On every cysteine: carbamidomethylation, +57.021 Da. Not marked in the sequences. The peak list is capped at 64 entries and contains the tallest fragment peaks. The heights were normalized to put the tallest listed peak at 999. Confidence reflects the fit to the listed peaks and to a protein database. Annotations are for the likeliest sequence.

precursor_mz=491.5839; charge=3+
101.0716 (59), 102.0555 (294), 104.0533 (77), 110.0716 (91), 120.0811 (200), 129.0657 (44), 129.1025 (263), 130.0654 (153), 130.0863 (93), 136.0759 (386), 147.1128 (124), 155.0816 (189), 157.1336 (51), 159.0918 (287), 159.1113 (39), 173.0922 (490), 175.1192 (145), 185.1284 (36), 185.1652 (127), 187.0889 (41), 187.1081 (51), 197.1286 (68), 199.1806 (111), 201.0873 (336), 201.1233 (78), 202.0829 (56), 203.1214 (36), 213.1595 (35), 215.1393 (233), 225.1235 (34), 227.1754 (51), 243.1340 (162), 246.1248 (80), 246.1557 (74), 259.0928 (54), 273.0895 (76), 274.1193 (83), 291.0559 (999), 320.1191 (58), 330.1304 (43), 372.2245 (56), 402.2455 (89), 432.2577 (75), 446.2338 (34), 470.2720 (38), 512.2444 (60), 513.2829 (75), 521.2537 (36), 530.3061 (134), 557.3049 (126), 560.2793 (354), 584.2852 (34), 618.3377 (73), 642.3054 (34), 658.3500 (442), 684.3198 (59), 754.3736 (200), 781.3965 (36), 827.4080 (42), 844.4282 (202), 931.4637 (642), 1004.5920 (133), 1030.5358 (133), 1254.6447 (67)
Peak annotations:
mz,ion
147.1128,y1 +K
470.2720,y4 +HSV
557.3049,y5 +S
658.3500,y6 +T
844.4282,y7 +W
931.4637,y8 +S
1030.5358,y9 +V
201.0873,b2 +AE
330.1304,b3 +E
129.1025,y1-H2O
130.0863,y1-NH3
827.4080,y7-NH3
1254.6447,y11-H2O
173.0922,a2
102.0555,Imm-E
110.0716,Imm-H
159.0918,Imm-W
Top hit: AEELVSWTSHSVK 99%
PTMs: none; Calculated monoisotopic mass: 1471.7307 Da; Mass error: -0.6 ppm; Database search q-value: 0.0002; Protein's organism: Trypanosoma brucei; Order not shown by the fragments: A1-E2, H10-V12

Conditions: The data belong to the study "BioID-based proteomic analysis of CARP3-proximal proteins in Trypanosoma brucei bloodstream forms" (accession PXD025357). The biological source of the sample is Trypanosoma brucei. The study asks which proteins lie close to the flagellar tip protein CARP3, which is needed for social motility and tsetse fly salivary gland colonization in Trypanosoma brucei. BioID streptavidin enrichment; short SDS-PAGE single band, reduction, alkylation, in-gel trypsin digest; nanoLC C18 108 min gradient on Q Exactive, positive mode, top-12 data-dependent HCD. Sample details: material: cells; time: bloodstream form. The proteins were cleaved with trypsin. Instrument: Q Exactive. Peaks come from MaxQuant's processed lists, in which most multiply charged fragments are given as 1+.